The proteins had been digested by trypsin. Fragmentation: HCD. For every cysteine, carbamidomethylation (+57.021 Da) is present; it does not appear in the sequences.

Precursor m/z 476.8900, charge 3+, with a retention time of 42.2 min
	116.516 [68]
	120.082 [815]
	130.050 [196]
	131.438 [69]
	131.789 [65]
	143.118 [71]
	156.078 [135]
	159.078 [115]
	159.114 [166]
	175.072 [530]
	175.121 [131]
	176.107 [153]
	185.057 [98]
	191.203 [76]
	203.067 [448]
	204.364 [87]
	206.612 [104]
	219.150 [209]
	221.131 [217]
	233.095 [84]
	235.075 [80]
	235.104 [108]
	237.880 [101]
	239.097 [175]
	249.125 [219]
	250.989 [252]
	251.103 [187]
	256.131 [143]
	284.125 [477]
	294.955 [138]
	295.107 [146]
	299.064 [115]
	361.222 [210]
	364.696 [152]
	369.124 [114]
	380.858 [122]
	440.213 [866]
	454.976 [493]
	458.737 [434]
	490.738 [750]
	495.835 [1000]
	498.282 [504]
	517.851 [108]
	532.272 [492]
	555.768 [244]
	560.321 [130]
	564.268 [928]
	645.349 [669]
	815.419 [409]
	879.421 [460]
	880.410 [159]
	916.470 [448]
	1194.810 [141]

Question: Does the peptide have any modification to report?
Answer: Yes, specifically oxidation on M7.

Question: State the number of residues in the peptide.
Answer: Its length is 12 residues.

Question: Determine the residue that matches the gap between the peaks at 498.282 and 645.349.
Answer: Between the peaks lies a gap of 147.067, matching phenylalanine (F), for which the residue mass is 147.068.

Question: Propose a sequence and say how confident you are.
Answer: DSVFTSM[Oxidation]FHSVR
Confidence in the match: 0.99

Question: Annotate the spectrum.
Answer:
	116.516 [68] [none]
	120.082 [815] [immonium F]
	130.050 [196] [none]
	131.438 [69] [none]
	131.789 [65] [none]
	143.118 [71] [none]
	156.078 [135] [none]
	159.078 [115] [none]
	159.114 [166] [none]
	175.072 [530] [a2]
	175.121 [131] [y1]
	176.107 [153] [none]
	185.057 [98] [b2-H2O]
	191.203 [76] [none]
	203.067 [448] [b2]
	204.364 [87] [none]
	206.612 [104] [none]
	219.150 [209] [none]
	221.131 [217] [int. FT-CO]
	233.095 [84] [none]
	235.075 [80] [int. SM[Oxidation]]
	235.104 [108] [none]
	237.880 [101] [none]
	239.097 [175] [none]
	249.125 [219] [int. FT]
	250.989 [252] [none]
	251.103 [187] [none]
	256.131 [143] [none]
	284.125 [477] [b3-H2O]
	294.955 [138] [none]
	295.107 [146] [none]
	299.064 [115] [none]
	361.222 [210] [y3]
	364.696 [152] [none]
	369.124 [114] [none]
	380.858 [122] [none]
	440.213 [866] [y7^2]
	454.976 [493] [none]
	458.737 [434] [y8-CH4SO^2]
	490.738 [750] [y8^2]
	495.835 [1000] [none]
	498.282 [504] [y4]
	517.851 [108] [none]
	532.272 [492] [y9-CH4SO^2]
	555.768 [244] [none]
	560.321 [130] [none]
	564.268 [928] [y9^2]
	645.349 [669] [y5]
	815.419 [409] [y7-CH4SO]
	879.421 [460] [y7]
	880.410 [159] [none]
	916.470 [448] [y8-CH4SO]
	1194.810 [141] [none]

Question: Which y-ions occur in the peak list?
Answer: y1, y3, y4, y5, y7, y8 and y9.

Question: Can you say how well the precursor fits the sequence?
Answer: Theoretical m/z 476.8907; mass error -1.5 ppm.